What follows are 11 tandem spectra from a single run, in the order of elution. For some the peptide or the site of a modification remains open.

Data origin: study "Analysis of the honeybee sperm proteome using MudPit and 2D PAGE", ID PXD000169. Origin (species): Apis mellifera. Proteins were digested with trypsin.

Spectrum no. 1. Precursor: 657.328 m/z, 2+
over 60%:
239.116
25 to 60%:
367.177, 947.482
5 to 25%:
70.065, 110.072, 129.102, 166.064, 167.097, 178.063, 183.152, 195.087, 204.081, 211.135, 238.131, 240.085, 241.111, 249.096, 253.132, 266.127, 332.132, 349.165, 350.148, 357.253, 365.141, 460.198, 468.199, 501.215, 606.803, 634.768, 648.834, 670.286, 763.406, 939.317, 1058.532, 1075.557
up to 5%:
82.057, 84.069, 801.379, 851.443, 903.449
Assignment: THQPSSMTSPIK
Match probability: 0.90
Intensity explained: 63%
Stretches of unproven order: P4-S5, S6-S9, P10-K12
Marked peaks:
357.253	y3 +PIK
763.406	y7
947.482	y9 +PS
1075.557	y10 +Q
606.803	y11^2 +H
239.116	b2 +TH
367.177	b3 +Q
129.102	y1-H2O
1058.532	y10-NH3
349.165	b3-H2O
350.148	b3-NH3
648.834	precursor-NH3^2
238.131	HQ-CO internal
266.127	HQ internal
70.065	imm P
110.072	imm H

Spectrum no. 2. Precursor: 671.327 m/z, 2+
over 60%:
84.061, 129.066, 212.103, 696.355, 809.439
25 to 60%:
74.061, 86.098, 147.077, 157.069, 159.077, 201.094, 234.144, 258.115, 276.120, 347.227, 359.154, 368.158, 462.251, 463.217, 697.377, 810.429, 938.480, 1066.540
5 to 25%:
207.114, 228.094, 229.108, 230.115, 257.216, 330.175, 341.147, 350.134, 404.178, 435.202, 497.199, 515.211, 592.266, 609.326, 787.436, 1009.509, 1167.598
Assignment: SSTGAEISFDISK
Match probability: 0.99
Intensity explained: 71%
Stretches of unproven order: S12-K13
Marked peaks:
234.144	y2 +SK
347.227	y3 +I
462.251	y4 +D
609.326	y5 +F
696.355	y6 +S
809.439	y7 +I
938.480	y8 +E
1009.509	y9 +A
1066.540	y10 +G
1167.598	y11 +T
276.120	b3 +SST
404.178	b5 +GA
515.211	b6-H2O
147.077	a2
129.066	GA internal
159.077	TG internal
212.103	TGA-H2O internal
230.115	TGA internal
350.134	SFD internal
359.154	TGAE internal
463.217	ISFD internal
74.061	imm T
86.098	imm L/I
810.429	y7 13C

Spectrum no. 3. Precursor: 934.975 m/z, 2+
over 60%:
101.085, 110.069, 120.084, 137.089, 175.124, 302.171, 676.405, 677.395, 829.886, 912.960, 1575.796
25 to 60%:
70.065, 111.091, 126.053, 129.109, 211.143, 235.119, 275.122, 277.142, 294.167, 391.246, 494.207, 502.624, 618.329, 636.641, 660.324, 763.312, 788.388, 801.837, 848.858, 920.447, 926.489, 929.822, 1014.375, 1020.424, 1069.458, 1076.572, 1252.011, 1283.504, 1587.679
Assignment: HRPMIGTGPMDSITTVR
Match probability: 0.90
Intensity explained: 32%
Stretches of unproven order: H1-R2, P3-T7, G8-D11, S12-V16
Marked peaks:
175.124	y1 +R
676.405	y6
1076.572	y10
1575.796	y15
788.388	y15^2
294.167	b2 +HR
277.142	b2-NH3
618.329	b5-NH3
926.489	precursor-NH3^2
302.171	SIT internal
70.065	imm P
110.069	imm H

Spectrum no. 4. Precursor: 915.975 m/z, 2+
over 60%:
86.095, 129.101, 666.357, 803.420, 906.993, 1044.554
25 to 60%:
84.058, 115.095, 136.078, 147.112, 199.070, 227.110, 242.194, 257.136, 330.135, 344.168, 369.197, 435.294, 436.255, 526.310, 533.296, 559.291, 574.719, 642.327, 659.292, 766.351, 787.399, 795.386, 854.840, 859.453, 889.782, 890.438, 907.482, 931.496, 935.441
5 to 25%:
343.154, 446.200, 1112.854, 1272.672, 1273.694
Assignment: LKGEMLDLQHGSSFLR
Match probability: 0.90
Intensity explained: 45%
Stretches of unproven order: G3-M5, L6-D7, G11-R16
Marked peaks:
666.357	y6
803.420	y7 +H
931.496	y8 +Q
1044.554	y9 +L
1272.672	y11 +LD
795.386	y14^2 +GEM
859.453	y15^2 +K
242.194	b2 +LK
559.291	b5 +GEM
787.399	b7 +LD
906.993	precursor-H2O^2
907.482	precursor-NH3^2
446.200	KGEM internal
86.095	imm L/I
1273.694	y11 13C

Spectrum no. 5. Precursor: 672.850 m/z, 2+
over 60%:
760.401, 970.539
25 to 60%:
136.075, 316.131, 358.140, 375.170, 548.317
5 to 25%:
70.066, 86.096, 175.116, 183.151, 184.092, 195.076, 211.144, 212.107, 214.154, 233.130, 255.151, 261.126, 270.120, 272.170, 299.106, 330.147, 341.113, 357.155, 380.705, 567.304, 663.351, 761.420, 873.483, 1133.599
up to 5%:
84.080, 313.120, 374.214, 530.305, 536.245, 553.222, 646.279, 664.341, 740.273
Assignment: NPYPLPDLYPR
Match probability: 0.99
Intensity explained: 83%
Stretches of unproven order: N1-P2, L8-Y9
Marked peaks:
175.116	y1 +R
272.170	y2 +P
548.317	y4 +LY
663.351	y5 +D
760.401	y6 +P
380.705	y6^2
873.483	y7 +L
970.539	y8 +P
1133.599	y9 +Y
567.304	y9^2
212.107	b2 +NP
375.170	b3 +Y
255.151	y2-NH3
530.305	y4-H2O
195.076	b2-NH3
357.155	b3-H2O
358.140	b3-NH3
664.341	precursor-NH3^2
183.151	PL-CO internal
211.144	PL internal
233.130	PY-CO internal
261.126	PY internal
374.214	YPL internal
70.066	imm P
86.096	imm L/I
136.075	imm Y

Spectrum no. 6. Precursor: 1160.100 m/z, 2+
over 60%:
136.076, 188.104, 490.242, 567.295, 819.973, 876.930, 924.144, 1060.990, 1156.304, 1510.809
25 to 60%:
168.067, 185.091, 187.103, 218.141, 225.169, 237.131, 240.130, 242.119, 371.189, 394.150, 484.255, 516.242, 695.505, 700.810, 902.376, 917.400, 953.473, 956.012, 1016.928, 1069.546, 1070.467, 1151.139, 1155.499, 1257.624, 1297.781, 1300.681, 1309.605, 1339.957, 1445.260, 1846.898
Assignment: SVTTYEKPLPHISLADWYAK
Match probability: 0.90
Intensity explained: 32%
Stretches of unproven order: S1-V2, T3-E6, P8-L9, P10-I12, S13-D16, W17-K20
Marked peaks:
567.295	y4
953.473	y8
1300.681	y11 +PHI
1510.809	y13 +PL
819.973	y14^2 +K
187.103	b2 +SV
876.930	b16^2
371.189	b4-H2O
1151.139	precursor-H2O^2
136.076	imm Y

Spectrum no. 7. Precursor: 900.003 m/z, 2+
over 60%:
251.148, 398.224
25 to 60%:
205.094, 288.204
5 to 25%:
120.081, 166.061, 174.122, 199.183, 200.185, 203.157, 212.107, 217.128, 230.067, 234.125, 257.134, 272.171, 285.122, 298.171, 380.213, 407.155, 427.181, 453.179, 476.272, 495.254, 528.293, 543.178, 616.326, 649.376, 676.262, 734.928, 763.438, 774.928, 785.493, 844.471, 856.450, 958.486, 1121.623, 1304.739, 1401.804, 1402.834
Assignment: IHFPLATYAPIVSIEK
Match probability: 0.90
Intensity explained: 41%
Stretches of unproven order: I1-H2, L5-A9, P10-V12, S13-K16
Marked peaks:
476.272	y4
785.493	y7 +PIV
1304.739	y12
1401.804	y13 +P
774.928	y14^2 +F
251.148	b2 +IH
398.224	b3 +F
495.254	b4 +P
380.213	b3-H2O
120.081	imm F

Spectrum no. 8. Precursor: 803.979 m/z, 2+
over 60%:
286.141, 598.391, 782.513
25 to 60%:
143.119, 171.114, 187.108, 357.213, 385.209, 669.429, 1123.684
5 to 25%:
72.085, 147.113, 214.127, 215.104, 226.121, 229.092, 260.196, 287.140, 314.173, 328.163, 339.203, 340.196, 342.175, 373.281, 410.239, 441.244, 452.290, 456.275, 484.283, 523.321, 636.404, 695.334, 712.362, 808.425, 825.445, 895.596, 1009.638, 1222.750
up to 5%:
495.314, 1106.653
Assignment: AVDVVNNIIAPQLLK
Match probability: 0.99
Intensity explained: 93%
Stretches of unproven order: A1-V2, P11-Q12
Marked peaks:
147.113	y1 +K
260.196	y2 +L
373.281	y3 +L
598.391	y5 +PQ
669.429	y6 +A
782.513	y7 +I
895.596	y8 +I
1009.638	y9 +N
1123.684	y10 +N
1222.750	y11 +V
171.114	b2 +AV
286.141	b3 +D
385.209	b4 +V
484.283	b5 +V
712.362	b7 +NN
825.445	b8 +I
695.334	b7-NH3
808.425	b8-NH3
143.119	a2
357.213	a4
456.275	a5
187.108	VD-CO internal
215.104	VD internal
226.121	PQ internal
229.092	NN internal
314.173	VDV internal
328.163	VNN internal
339.203	PQL internal
342.175	NNI internal
410.239	IAPQ internal
441.244	VNNI internal
452.290	PQLL internal
287.140	b3 13C

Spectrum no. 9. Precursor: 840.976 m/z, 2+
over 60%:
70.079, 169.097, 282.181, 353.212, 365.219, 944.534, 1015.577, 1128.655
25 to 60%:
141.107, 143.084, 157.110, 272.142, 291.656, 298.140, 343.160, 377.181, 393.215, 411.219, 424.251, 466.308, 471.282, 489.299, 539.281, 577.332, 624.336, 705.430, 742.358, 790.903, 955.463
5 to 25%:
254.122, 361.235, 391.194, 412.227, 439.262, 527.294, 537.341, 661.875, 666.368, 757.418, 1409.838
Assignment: AAEPALLAAEAALQTIK
Match probability: 0.90
Intensity explained: 44%
Stretches of unproven order: P4-L6, A9-L13, T15-K17
Marked peaks:
361.235	y3 +TIK
489.299	y4 +Q
944.534	y9
1015.577	y10 +A
1128.655	y11 +L
1409.838	y14 +PAL
705.430	y14^2
143.084	b2 +AA
666.368	b7
471.282	y4-H2O
254.122	b3-H2O
282.181	PAL internal
298.140	AEP internal
343.160	AAEA internal
411.219	EPAL internal
537.341	PALLAA internal
412.227	EPAL internal 13C

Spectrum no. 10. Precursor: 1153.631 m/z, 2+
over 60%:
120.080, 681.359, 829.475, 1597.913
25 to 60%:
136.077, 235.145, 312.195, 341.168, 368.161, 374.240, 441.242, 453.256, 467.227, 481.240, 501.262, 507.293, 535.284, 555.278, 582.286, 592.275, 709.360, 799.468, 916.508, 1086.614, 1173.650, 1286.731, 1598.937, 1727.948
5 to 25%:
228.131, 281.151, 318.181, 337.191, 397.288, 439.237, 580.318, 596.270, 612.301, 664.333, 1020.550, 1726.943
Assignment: LGFYVEPTLISGLSPSTGIVQK
Match probability: 0.90
Intensity explained: 71%
Stretches of unproven order: L1-F3, P7-L9, G12-L13, P15-I19, V20-K22
Marked peaks:
374.240	y3 +VQK
829.475	y8
916.508	y9 +S
1086.614	y11 +GL
1173.650	y12 +S
1286.731	y13 +I
1597.913	y16 +PTL
799.468	y16^2
1726.943	y17 +E
318.181	b3 +LGF
481.240	b4 +Y
580.318	b5 +V
709.360	b6 +E
1020.550	b9 +PTL
453.256	a4
681.359	a6
228.131	VQ internal
312.195	PTL internal
368.161	GFY internal
467.227	GFYV internal
120.080	imm F
136.077	imm Y
1598.937	y16 13C
1727.948	y17 13C

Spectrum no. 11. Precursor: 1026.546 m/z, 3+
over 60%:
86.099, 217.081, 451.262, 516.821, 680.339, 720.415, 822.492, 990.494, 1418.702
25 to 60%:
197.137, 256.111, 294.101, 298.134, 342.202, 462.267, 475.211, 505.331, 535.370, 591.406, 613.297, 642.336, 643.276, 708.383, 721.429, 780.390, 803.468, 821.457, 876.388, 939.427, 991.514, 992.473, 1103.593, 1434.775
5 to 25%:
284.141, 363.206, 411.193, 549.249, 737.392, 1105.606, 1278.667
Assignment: EIGPPLLTPLSEDAIIDSIIPWGTSLSSR
Match probability: 0.60
Marked peaks:
462.267	y4
990.494	y9
1103.593	y10 +I
1418.702	y13 +DSI
720.415	b7
821.457	b8 +T
876.388	y8-NH3
803.468	b8-H2O
342.202	IID internal
86.099	imm L/I
721.429	b7 13C
991.514	y9 13C